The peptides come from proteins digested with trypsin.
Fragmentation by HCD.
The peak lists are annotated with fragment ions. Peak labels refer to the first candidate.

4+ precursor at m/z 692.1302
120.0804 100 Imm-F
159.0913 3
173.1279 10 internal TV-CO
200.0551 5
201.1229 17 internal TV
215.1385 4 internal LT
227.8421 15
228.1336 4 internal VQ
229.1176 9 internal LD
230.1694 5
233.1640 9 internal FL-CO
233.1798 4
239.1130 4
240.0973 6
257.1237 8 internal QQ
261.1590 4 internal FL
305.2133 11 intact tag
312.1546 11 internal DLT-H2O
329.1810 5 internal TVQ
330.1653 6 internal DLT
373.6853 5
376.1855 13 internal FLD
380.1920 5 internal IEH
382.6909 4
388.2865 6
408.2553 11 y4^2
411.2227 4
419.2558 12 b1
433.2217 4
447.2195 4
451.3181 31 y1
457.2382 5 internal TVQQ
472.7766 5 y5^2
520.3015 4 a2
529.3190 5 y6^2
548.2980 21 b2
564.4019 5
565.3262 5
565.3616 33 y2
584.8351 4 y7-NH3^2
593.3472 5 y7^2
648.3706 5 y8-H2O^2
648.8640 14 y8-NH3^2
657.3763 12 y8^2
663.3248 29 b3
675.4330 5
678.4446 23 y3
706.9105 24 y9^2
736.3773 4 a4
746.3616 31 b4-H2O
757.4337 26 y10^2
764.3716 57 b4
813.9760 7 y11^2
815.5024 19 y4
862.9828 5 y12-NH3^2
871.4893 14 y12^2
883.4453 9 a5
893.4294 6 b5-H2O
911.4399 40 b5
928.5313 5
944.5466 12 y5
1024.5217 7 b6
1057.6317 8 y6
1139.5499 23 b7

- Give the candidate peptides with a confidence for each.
  (tmtpro)-NEN(deam)TFLDLTVQQIEHLNK(tmtpro)
Reliability: secure
Alternatives: none close

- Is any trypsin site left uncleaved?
  There are none.

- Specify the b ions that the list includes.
  b1, b2, b3, b4, b5, b6 and b7.

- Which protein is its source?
  UTP--glucose-1-phosphate uridylyltransferase (UGP2, Q16851), residues 134 to 151.

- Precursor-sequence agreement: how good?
  Taking 692.1296 as the calculated m/z, the error equals +0.9 ppm.